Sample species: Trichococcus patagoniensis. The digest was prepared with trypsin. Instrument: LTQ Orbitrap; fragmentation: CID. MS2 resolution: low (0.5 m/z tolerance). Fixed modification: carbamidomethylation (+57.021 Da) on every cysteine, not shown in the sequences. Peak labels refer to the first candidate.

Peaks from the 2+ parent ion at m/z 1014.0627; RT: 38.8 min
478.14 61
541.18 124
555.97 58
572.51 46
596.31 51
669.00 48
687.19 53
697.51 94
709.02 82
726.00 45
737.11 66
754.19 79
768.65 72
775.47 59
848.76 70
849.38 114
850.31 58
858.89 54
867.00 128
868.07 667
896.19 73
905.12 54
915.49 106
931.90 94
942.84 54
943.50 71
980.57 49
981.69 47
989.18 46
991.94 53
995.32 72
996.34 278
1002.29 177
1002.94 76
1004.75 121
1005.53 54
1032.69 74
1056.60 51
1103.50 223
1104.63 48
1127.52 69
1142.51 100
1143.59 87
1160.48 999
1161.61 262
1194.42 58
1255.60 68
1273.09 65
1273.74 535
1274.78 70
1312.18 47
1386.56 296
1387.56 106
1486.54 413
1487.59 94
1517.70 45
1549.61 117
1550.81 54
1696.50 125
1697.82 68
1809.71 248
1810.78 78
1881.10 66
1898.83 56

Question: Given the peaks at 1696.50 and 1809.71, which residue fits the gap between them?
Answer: Peak-to-peak difference 113.21; matches leucine or isoleucine (L/I), residue mass 113.08.

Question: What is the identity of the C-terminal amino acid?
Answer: K, that is, lysine.

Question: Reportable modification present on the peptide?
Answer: No, none to report.

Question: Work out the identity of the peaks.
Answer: {"478.14": "b4", "541.18": "y5", "697.51": "y6", "737.11": "b6-NH3", "754.19": "b6", "775.47": "y14²⁺", "849.38": "b7-H2O", "867.00": "b7", "868.07": "y16²⁺", "896.19": "a8", "915.49": "y8", "1002.29": "y9", "1004.75": "p-H2O²⁺", "1103.50": "y10", "1104.63": "y10+i", "1142.51": "y11-H2O", "1143.59": "y11-H2O+i", "1160.48": "y11", "1161.61": "y11+i", "1255.60": "y12-H2O", "1273.74": "y12", "1274.78": "y12+i", "1386.56": "y13", "1387.56": "y13+i", "1486.54": "b13", "1487.59": "b13+i", "1549.61": "y14", "1550.81": "y14+i", "1696.50": "b15", "1809.71": "b16", "1810.78": "b16+i"}

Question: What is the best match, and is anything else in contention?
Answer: YEGQYLLGTSFARPIIAK (almost certain, 99%)

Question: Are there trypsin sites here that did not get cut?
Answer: The peptide contains none.

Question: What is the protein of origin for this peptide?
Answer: Argininosuccinate synthase (argG, A0A2T5IMJ8), residues 88 to 105.

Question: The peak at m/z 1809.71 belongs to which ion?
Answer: The ion b16 accounts for m/z 1809.71: the first 16 residues (YEGQYLLGTSFARPII), charge 1+.